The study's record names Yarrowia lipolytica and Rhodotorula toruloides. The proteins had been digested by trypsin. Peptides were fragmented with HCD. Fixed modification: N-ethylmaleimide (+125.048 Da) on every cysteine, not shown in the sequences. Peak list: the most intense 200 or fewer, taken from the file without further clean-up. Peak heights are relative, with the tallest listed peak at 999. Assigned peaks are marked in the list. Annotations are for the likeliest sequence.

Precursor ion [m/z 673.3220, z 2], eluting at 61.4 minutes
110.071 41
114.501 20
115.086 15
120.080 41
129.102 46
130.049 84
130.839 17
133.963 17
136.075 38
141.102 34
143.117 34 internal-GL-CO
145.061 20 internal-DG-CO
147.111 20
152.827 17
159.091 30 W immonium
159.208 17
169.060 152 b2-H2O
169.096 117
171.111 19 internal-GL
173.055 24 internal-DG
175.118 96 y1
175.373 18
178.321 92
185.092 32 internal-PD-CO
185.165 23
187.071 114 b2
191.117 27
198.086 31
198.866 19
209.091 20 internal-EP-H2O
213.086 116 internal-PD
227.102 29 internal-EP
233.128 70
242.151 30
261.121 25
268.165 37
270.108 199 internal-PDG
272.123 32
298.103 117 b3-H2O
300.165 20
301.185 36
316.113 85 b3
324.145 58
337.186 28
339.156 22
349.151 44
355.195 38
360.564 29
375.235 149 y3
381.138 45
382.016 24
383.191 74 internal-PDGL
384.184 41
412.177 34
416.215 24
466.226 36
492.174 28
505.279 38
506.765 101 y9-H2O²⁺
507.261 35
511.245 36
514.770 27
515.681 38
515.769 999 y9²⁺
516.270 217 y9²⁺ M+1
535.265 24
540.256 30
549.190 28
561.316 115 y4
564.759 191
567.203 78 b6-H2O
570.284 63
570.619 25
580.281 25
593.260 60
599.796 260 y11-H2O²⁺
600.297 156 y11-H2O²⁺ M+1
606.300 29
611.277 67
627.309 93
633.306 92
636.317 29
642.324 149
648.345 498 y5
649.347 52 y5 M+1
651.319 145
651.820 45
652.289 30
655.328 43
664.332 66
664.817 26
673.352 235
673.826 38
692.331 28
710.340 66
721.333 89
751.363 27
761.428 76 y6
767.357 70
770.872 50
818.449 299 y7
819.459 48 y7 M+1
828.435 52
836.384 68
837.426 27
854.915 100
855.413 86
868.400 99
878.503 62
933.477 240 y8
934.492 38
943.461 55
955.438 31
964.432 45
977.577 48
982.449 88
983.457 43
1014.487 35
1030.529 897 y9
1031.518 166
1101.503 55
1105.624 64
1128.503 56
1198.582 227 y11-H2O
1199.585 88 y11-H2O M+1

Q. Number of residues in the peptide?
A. A total of 12 residues.

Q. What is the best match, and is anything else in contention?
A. EGEPDGLSWSIR
Match confidence: very strong
Alternatives: n/a